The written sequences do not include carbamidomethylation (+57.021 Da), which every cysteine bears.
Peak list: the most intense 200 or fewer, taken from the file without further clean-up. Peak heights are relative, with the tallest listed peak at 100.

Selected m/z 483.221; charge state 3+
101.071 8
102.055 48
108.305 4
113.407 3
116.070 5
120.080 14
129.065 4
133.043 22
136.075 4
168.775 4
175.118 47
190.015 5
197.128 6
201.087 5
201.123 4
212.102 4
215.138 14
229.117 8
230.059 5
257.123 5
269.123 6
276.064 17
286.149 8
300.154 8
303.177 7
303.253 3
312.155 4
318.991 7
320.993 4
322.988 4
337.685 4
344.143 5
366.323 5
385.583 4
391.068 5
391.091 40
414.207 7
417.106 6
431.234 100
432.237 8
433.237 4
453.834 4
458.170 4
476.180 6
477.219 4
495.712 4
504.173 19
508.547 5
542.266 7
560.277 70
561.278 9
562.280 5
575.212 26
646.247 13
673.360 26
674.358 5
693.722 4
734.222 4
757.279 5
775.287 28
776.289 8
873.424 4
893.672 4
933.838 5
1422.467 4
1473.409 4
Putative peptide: CDDLAAELEGAQR
Probability: 99%
Chemical formula: C57H94N18O24S | Calculated monoisotopic mass: 1446.6409 Da | Measured neutral mass: 1446.641 Da | Order not fixed by the main ion series: C1-D2, G10-A11
Ions assigned:
* 431.23 = y4
* 560.28 = y5
* 102.06 = Imm-E
* 175.12 = y1
* 391.09 = b3
* 775.29 = b7
* 575.21 = b5
* 673.36 = y6
* 133.04 = a1
* 504.17 = b4
* 276.06 = b2
* 646.25 = b6
* 561.28 = y5 isotope
* 286.15 = y2-NH3
* 300.15 = internal DLA
* 101.07 = Imm-Q
* 776.29 = b7 isotope
* 229.12 = internal DL
* 432.24 = y4 isotope
* 414.21 = y4-NH3
* 542.27 = y5-H2O
* 303.18 = y2
* 476.18 = a4
* 344.14 = internal DDL
* 257.12 = internal GAQ
* 757.28 = b7-H2O
* 201.09 = internal AE
* 674.36 = y6 isotope
* 562.28 = y5 2nd isotope
* 477.22 = precursor-H2O 3+
* 433.24 = y4 2nd isotope
* 201.12 = internal DL-CO
* 129.07 = internal GA

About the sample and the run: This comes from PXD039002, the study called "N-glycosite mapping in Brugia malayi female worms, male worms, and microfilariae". The origin of the sample is Brugia malayi. The sample: material: whole worms; time: adult female; treatment: PNGase F deglycosylation in 18O water; extract: total tryptic peptides (no enrichment). The digest was prepared with trypsin. Instrument: Q Exactive (fragmentation by HCD).